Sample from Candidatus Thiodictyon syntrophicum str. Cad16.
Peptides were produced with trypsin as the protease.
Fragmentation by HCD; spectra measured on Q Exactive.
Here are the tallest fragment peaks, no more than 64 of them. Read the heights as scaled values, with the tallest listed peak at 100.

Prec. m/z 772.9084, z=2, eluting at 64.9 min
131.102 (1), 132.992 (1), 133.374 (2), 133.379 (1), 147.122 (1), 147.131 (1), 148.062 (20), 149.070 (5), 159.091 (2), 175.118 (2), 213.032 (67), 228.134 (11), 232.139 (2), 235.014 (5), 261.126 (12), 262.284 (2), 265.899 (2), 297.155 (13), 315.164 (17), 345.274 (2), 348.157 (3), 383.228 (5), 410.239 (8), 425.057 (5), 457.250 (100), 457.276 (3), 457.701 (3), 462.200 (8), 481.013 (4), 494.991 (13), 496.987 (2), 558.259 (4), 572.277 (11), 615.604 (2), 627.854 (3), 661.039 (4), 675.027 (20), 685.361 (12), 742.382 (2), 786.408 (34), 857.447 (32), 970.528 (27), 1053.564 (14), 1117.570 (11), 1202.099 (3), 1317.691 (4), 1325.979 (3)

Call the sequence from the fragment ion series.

At charge 2+, a precursor m/z of 772.9084 gives a neutral mass of 1543.802 Da.

y ladder, read from the C-terminal end, beginning with water plus a proton (19.018):
y1 175.118: +156.100 = R
y2 232.139: +57.021 = G
y4 457.250: +225.111 = a mass that would fit P + Q
y5 572.277: +115.027 = D
y6 685.361: +113.084 = L/I
y7 786.408: +101.047 = T
y8 857.447: +71.039 = A
y9 970.528: +113.081 = L/I
y10 1117.570: +147.042 = M(+15.99)
y12 1317.691: +200.121 = a mass that would fit L/I + S, or T + V
From the final y ion to the whole peptide (MH+): 227.12 = a mass that would fit A + R, or L/I + N, or Q + V

b ions read from the N-terminal end; the starting point is a proton (1.007):
b2 228.134: +227.127 = a mass that would fit A + R, or L/I + N, or Q + V
b3 315.164: +87.030 = S

Joining the ladders at b 315.164 and y 1117.570: 113.08 = L/I

Reading, N- to C-terminus: <227.127>SLM(ox)LATLD<225.111>GR (unresolved stretches are given as masses). L is written for L/I.

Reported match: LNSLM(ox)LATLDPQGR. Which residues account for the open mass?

Gap 227.127 -> LN (227.127)
Gap 225.111 -> PQ (225.111)
Total: 1543.803 Da calculated, 1543.802 Da from the precursor.

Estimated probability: 99%
Fragment annotation:
mz,ion
175.118,y1
232.139,y2
457.250,y4
572.277,y5
685.361,y6
786.408,y7
857.447,y8
970.528,y9
1117.570,y10
1317.691,y12
228.134,b2
315.164,b3
1053.564,y10-CH4SO
297.155,b3-H2O
410.239,b4-H2O
558.259,b5-NH3
742.382,b7-NH3
261.126,internal-LM(ox)
348.157,internal-SLM(ox)
462.200,internal-NSLM(ox)